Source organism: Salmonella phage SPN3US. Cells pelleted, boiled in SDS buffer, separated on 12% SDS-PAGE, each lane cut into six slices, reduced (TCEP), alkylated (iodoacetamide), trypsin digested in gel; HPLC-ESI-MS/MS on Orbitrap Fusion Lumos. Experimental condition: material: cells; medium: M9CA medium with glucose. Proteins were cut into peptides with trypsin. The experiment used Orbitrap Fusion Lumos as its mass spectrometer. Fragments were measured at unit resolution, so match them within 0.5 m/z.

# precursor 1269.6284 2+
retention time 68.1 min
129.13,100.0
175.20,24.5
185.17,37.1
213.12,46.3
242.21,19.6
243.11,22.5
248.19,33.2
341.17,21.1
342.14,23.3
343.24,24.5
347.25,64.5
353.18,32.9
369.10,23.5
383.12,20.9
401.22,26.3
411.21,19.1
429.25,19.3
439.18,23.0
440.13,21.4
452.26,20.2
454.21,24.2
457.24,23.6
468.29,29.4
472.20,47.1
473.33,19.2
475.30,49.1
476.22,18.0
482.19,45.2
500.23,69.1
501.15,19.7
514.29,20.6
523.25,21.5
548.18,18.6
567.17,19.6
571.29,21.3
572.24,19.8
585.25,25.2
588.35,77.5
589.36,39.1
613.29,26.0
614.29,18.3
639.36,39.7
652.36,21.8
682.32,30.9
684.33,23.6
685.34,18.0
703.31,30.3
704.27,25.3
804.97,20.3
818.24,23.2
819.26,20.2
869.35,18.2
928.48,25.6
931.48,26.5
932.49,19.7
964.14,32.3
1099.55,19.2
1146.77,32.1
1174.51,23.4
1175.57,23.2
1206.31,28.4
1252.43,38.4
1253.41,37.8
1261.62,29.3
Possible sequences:
1. VLESAIANAEHNDGADIDDLQVTK - 65%
2. VLESAIANAEHNDGADIDDLKVTK - 20%
Neutral mass: 2537.242 Da
Peak labels, assuming the first: 129.13 -> y1-H2O | 185.17 -> a2 | 213.12 -> b2 | 248.19 -> y2 | 342.14 -> b3 | 347.25 -> y3 | 401.22 -> a4 | 411.21 -> b4-H2O | 429.25 -> b4 | 457.24 -> y4-H2O | 475.30 -> y4 | 476.22 -> y4+i | 482.19 -> b5-H2O | 500.23 -> b5 | 501.15 -> b5+i | 571.29 -> y5-NH3 | 585.25 -> a6 | 588.35 -> y5 | 589.36 -> y5+i | 613.29 -> b6 | 684.33 -> b7 | 703.31 -> y6 | 869.35 -> b9 | 931.48 -> y8 | 932.49 -> y8+i | 1174.51 -> y11